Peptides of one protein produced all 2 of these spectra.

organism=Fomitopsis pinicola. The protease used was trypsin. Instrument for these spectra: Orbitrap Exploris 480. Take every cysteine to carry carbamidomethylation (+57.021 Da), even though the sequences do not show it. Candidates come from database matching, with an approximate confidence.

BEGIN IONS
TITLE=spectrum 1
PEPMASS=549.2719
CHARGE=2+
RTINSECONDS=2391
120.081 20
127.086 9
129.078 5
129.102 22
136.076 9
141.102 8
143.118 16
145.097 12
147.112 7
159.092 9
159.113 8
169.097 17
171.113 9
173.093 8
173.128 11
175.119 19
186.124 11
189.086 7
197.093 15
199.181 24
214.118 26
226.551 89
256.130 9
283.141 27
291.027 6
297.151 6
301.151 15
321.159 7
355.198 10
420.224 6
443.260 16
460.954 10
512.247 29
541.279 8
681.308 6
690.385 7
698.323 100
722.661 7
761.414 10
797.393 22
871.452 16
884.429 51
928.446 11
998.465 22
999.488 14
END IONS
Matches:
  VNSVWSSYR (confidence 99%)
Identified fragments:
136.076	Imm-Y
159.092	Imm-W
175.119	y1
186.124	a2
197.093	b2-NH3
214.118	b2
283.141	b3-H2O
301.151	b3
321.159	y2-NH3
512.247	y4
698.323	y5
797.393	y6
884.429	y7
998.465	y8

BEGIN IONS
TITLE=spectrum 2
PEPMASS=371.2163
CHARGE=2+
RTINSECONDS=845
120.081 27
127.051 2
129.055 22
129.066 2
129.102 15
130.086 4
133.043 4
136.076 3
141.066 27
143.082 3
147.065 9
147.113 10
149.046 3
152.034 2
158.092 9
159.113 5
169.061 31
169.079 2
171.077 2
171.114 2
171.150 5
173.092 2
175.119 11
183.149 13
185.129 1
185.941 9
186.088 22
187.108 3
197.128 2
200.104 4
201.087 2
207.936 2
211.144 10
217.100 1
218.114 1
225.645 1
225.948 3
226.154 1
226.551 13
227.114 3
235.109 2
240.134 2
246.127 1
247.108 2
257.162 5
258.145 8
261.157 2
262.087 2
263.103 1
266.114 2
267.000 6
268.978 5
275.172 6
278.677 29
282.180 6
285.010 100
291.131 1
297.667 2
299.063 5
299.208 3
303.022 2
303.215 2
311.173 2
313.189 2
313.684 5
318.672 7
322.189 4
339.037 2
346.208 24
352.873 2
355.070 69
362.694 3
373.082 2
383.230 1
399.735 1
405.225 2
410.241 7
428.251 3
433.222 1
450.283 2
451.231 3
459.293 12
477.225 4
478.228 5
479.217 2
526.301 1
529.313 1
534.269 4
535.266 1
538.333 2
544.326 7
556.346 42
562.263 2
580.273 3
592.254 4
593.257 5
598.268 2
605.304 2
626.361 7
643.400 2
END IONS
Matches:
  ANPLAQK (confidence 99%)
Identified fragments:
129.102	y1-H2O
130.086	y1-NH3
147.113	y1
158.092	a2
169.061	b2-NH3
186.088	b2
257.162	y2-H2O
258.145	y2-NH3
266.114	b3-NH3
275.172	y2
278.677	y5 2+
282.180	internal PLA
313.189	internal LAQ
346.208	y3
410.241	internal PLAQ
459.293	y4
556.346	y5

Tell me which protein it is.
Tail specific protease domain-containing protein (FOMPIDRAFT_1160890, S8FUV1, Fomitopsis schrenkii).

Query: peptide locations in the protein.
VNSVWSSYR (226-234), ANPLAQK (438-444).

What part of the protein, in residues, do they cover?
They cover 16 of 655 residues (2%).